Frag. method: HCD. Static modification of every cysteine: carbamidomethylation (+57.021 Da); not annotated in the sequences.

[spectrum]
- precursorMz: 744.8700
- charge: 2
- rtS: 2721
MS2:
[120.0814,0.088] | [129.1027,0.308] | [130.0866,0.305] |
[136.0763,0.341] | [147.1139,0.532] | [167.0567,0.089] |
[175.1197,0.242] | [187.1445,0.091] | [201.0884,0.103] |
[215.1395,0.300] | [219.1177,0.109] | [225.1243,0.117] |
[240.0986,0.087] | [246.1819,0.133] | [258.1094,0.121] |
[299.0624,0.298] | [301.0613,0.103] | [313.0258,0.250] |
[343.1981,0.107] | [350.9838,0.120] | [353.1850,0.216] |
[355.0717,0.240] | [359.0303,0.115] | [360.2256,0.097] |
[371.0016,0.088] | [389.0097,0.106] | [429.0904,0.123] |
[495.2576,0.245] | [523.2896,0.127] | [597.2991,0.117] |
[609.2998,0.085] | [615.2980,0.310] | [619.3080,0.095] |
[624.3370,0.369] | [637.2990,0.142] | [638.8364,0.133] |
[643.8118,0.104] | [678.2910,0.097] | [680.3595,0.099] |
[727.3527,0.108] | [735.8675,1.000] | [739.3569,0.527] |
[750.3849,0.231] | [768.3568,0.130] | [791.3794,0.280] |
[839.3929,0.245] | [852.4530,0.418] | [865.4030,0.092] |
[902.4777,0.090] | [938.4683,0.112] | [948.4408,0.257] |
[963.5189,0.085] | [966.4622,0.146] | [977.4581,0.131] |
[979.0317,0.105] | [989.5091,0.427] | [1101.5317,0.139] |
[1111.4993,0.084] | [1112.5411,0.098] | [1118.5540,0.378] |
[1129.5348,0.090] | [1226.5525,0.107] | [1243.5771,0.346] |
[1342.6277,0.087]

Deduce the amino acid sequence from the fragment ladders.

A precursor at m/z 744.8700 with charge 2+ means a neutral mass of 1487.725 Da.

Beginning at water plus a proton (19.018), read the y ions from the C-terminus:
y1 147.1139: +128.0961 = K
y2 246.1819: +99.0680 = V
y3 360.2256: +114.0437 = N
y4 523.2896: +163.0640 = Y
y5 624.3370: +101.0474 = T
y6 739.3569: +115.0199 = D
y7 852.4530: +113.0961 = L/I
y8 989.5091: +137.0561 = H
y9 1118.5540: +129.0449 = E
From the end of the y ladder to the whole peptide (MH+): 370.18 = residues left unassigned

Take a proton (1.007) as the start and read the b series from the N-terminus:
b 637.2990: +636.2917 = residues left unassigned
b 750.3849: +113.0859 = L/I
b 865.4030: +115.0181 = D
b 966.4622: +101.0592 = T
b 1129.5348: +163.0726 = Y
b 1243.5771: +114.0423 = N
b 1342.6277: +99.0506 = V
MH+ minus water minus the last b ion: 128.09 = K

So far the sequence reads [gap 370.18]EHLDTYNVK, with masses in place of the unread parts. L = Leu or Ile.

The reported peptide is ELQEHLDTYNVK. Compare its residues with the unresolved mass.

ELQ weighs 370.185, for the gap of 370.18.
Peptide mass: 1487.726 Da (calculated).

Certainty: 90%
Annotation:
129.1027,y1-18
130.0866,y1-17
136.0763,imm Y
147.1139,y1
215.1395,a2
225.1243,b2-18
240.0986,internal QE-18
246.1819,y2
258.1094,internal QE
343.1981,a3
353.1850,b3-18
360.2256,y3
495.2576,y8^2
523.2896,y4
609.2998,a5
615.2980,y10-17^2
624.3370,y5
637.2990,b5
680.3595,y11^2
735.8675,parent-18^2
739.3569,y6
750.3849,b6
852.4530,y7
865.4030,b7
938.4683,a8
948.4408,b8-18
966.4622,b8
989.5091,y8
1101.5317,y9-17
1111.4993,b9-18
1118.5540,y9
1129.5348,b9
1226.5525,b10-17
1243.5771,b10
1342.6277,b11